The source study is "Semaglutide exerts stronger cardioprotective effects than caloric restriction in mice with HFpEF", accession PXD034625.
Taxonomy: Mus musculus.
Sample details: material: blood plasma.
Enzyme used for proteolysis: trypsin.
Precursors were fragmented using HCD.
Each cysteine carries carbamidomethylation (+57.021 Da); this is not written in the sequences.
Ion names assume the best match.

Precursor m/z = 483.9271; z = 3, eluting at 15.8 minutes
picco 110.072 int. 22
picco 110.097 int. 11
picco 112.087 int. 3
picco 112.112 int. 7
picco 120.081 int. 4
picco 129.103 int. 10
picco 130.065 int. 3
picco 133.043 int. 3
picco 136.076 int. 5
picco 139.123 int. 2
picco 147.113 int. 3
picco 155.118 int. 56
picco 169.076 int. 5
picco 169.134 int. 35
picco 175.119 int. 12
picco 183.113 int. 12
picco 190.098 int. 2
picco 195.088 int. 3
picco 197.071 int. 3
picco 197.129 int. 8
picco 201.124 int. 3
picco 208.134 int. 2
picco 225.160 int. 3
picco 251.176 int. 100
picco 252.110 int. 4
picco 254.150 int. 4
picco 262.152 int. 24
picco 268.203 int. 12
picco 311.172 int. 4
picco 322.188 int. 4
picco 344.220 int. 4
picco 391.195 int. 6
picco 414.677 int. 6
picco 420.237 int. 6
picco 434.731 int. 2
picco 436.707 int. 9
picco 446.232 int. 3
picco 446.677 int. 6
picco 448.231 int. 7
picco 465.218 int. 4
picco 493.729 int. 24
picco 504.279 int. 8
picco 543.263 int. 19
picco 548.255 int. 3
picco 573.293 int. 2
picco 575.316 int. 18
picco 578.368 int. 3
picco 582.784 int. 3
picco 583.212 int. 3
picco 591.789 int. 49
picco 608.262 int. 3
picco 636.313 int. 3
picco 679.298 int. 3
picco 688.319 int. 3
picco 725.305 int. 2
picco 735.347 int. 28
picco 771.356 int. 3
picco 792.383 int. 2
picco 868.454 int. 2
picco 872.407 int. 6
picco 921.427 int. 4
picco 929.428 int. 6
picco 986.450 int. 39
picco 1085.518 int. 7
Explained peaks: 175.119 = y1 +R, 262.152 = y2 +S, 391.195 = y3 +E, 504.279 = y4 +L, 575.316 = y5 +A, 735.347 = y6 +C, 872.407 = y7 +H, 436.707 = y7(2+), 929.428 = y8 +G, 465.218 = y8(2+), 986.450 = y9 +G, 493.729 = y9(2+), 1085.518 = y10 +V, 543.263 = y10(2+), 591.789 = y11(2+) +P, 268.203 = b2 +[Delta:H(2)C(2)]-LK, 578.368 = b6, 582.784 = y11-18(2+), 251.176 = b2-17, 112.112 = a1, 169.134 = int. PV-28, 195.088 = int. GH, 197.129 = int. PV, 252.110 = int. GGH, 254.150 = int. PVG, 311.172 = int. PVGG, 448.231 = int. PVGGH, 608.262 = int. PVGGHC, 110.072 = immonium H, 112.087 = immonium R-17, 133.043 = immonium C(cam)
Likeliest peptide: [Delta:H(2)C(2)]-LKPVGGHCALESR, 60%